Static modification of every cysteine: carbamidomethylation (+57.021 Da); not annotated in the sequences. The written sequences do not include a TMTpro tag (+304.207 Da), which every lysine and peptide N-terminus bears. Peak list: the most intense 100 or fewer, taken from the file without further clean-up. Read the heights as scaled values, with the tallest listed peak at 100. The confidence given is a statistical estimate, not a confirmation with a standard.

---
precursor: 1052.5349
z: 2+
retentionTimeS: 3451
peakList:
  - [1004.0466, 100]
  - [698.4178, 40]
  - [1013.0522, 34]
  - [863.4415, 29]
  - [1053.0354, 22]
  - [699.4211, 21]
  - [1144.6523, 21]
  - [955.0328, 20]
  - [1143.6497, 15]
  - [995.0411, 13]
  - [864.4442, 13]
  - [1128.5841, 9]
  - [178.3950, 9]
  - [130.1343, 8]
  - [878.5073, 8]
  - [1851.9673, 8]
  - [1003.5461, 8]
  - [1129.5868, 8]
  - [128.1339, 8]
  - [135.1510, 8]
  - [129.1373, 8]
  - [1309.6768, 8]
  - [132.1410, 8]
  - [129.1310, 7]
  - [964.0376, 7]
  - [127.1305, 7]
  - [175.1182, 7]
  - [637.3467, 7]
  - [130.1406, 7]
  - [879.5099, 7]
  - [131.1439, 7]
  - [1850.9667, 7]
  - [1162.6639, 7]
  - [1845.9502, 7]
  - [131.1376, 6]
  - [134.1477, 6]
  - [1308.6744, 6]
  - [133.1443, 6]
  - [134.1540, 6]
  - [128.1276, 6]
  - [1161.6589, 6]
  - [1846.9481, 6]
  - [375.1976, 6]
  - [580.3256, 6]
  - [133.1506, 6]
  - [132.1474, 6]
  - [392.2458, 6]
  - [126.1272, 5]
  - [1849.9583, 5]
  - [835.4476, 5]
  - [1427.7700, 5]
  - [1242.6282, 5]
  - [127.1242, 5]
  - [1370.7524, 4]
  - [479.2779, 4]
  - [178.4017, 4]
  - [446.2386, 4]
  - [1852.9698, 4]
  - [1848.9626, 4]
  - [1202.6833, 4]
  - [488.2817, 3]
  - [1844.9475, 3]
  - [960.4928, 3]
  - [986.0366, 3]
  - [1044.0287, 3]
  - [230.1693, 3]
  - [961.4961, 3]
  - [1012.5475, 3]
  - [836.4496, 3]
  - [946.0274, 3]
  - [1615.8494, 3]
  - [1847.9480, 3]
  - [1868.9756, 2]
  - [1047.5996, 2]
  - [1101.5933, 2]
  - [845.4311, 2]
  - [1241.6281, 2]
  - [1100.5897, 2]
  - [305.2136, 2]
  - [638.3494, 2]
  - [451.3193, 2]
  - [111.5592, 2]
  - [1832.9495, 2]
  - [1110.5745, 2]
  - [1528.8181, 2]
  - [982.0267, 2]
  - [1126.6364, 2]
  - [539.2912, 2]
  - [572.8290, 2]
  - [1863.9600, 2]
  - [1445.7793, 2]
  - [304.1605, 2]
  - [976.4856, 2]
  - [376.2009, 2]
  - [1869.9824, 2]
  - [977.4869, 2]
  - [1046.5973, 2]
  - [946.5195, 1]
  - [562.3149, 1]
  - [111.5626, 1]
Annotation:
175.1182: y(1)
304.1605: y(2)
375.1976: y(3)
488.2817: y(4)
698.4178: y(6)
976.4856: y(8)
1241.6281: y(11)
392.2458: b(1)
479.2779: b(2)
580.3256: b(3)
637.3467: b(4)
863.4415: b(6)
960.4928: b(7)
1128.5841: b(9)
878.5073: y(8)-98
1046.5973: y(10)-98
1143.6497: y(11)-98
562.3149: b(3)-18
845.4311: b(6)-18
1110.5745: b(9)-18
1308.6744: b(11)-98
835.4476: a(6)
1100.5897: a(9)
1003.5461: precursor-98^2+
1044.0287: precursor-17^2+
305.2136: whole tag
126.1272: reporter ion
127.1242: reporter ion
127.1305: reporter ion
128.1276: reporter ion
128.1339: reporter ion
129.1310: reporter ion
129.1373: reporter ion
130.1343: reporter ion
130.1406: reporter ion
131.1376: reporter ion
131.1439: reporter ion
132.1410: reporter ion
132.1474: reporter ion
133.1443: reporter ion
133.1506: reporter ion
134.1477: reporter ion
134.1540: reporter ion
135.1510: reporter ion
376.2009: y(3) M+1
638.3494: b(4) M+1
699.4211: y(6) M+1
836.4496: a(6) M+1
864.4442: b(6) M+1
879.5099: y(8)-98 M+1
961.4961: b(7) M+1
977.4869: y(8) M+1
1101.5933: a(9) M+1
1129.5868: b(9) M+1
1309.6768: b(11)-98 M+1
What it could be:
1. SSTGPEPPAPT[Phospho]PLLAER - near certain, 99%
Modified residues: phosphorylation on T11 | Calculated mass: 2103.0574 Da | Precursor mass error: -1.0 ppm | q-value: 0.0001 | Protein match: Serine/arginine repetitive matrix protein 2 (SRRM2, Q9UQ35) | Residues: 357-373 | Neutral mass: 2103.055 Da

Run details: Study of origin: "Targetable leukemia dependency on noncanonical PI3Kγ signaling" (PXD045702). The analysed material came from Homo sapiens. The sample: extract: phosphopeptide enrichment (Fe-NTA). The enzyme used for digestion was trypsin. Data were collected with HCD fragmentation on Orbitrap Fusion Lumos.